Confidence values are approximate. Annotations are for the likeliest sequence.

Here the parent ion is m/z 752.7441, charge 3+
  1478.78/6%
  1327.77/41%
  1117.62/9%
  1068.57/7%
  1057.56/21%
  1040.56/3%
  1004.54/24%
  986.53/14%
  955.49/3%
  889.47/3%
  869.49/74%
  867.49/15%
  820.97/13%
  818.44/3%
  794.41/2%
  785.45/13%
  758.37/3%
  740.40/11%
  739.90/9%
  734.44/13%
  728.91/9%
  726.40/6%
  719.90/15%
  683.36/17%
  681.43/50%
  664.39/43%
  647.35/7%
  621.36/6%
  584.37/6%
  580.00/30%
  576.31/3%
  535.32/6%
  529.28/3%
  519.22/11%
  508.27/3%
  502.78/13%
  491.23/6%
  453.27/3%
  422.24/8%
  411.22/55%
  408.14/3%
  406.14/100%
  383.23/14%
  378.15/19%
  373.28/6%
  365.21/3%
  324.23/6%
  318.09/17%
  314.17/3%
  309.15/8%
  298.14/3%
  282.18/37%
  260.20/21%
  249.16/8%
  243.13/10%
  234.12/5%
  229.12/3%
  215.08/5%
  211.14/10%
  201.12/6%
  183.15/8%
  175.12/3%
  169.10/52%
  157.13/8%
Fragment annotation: y2 at 260.20, y3 at 373.28, y5 at 584.37, y6 at 681.43, y8 at 867.49, y9 at 1004.54, y9^2 at 502.78, y10 at 1117.62, y12 at 1327.77, y12^2 at 664.39, y13^2 at 728.91, y14^2 at 785.45, y15^2 at 820.97, y16^2 at 869.49, b3 at 406.14, b4 at 519.22, y13-H2O^2 at 719.90, a2 at 215.08, a3 at 378.15, a4 at 491.23, internal-PA at 169.10, internal-LP-CO at 183.15, internal-LP at 211.14, internal-LE at 243.13, internal-LPA at 282.18, internal-PPN at 309.15, internal-ALE at 314.17, internal-PLL at 324.23, internal-PALE at 411.22, internal-PPNI at 422.24, internal-LEPL at 453.27, internal-PALEP at 508.27, internal-PPNIL at 535.32, internal-PLLHD at 576.31, internal-PALEPL at 621.36, internal-PLLHDA at 647.35
Best match: C(+39.99)VYLPALEPLLHDAPPNILK (more likely than not, 70%)
Measured neutral mass: 2255.210 Da

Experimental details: Sample species: Trichoplax sp. H2. The sample: material: whole animals. Protease: trypsin. Acquired on Q Exactive with HCD.